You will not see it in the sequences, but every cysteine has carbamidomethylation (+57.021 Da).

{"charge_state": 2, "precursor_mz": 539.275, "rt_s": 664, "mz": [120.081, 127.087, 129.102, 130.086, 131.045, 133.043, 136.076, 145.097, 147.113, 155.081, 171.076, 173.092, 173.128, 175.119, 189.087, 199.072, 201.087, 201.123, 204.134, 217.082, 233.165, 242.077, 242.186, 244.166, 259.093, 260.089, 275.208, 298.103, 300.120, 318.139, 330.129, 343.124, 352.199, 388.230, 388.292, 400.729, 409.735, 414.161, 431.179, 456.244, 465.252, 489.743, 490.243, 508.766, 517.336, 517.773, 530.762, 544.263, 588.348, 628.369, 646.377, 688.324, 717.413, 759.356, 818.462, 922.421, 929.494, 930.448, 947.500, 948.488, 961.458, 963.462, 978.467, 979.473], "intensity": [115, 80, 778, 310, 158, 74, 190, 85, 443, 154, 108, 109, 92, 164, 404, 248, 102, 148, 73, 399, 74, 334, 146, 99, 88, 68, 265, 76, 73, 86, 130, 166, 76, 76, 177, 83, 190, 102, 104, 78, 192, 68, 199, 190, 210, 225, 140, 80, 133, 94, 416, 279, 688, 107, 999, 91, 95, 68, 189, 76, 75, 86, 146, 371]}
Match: (+43.01)-SETAEELKK
Match confidence: probable
Mods: carbamylation on the N-terminus; Elemental formula: C44H76N12O19; Intensity explained: 59%; Bond coverage: 8 of 8; Species: Homo sapiens; Observed mass: 1076.535 Da; Stretches of unproven order: none
Fragment assignments:
| m/z | ion |
|---|---|
| 129.102 | y1-H2O |
| 130.086 | y1-NH3 |
| 131.045 | b1 |
| 145.097 | internal TA-CO |
| 147.113 | y1 |
| 155.081 | internal TA-H2O |
| 173.092 | internal TA |
| 201.087 | internal AE |
| 242.077 | b2-H2O |
| 242.186 | internal LK |
| 259.093 | internal EE |
| 260.089 | b2 |
| 275.208 | y2 |
| 330.129 | internal AEE |
| 343.124 | b3-H2O |
| 388.292 | y3 |
| 400.729 | y7-H2O²⁺ |
| 409.735 | y7²⁺ |
| 414.161 | b4-H2O |
| 431.179 | internal ETAE |
| 465.252 | y8-H2O²⁺ |
| 517.336 | y4 |
| 530.762 | parent-NH3²⁺ |
| 628.369 | y5-H2O |
| 646.377 | y5 |
| 717.413 | y6 |
| 818.462 | y7 |
| 929.494 | y8-H2O |
| 947.500 | y8 |

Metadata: Species of origin: Homo sapiens. Conditions of this sample: material: serum; clinical group: HLA-conferred type 1 diabetes risk; time: time of delivery. Protein digestion was performed with trypsin. Spectra were acquired by HCD fragmentation; the instrument was Q Exactive HF.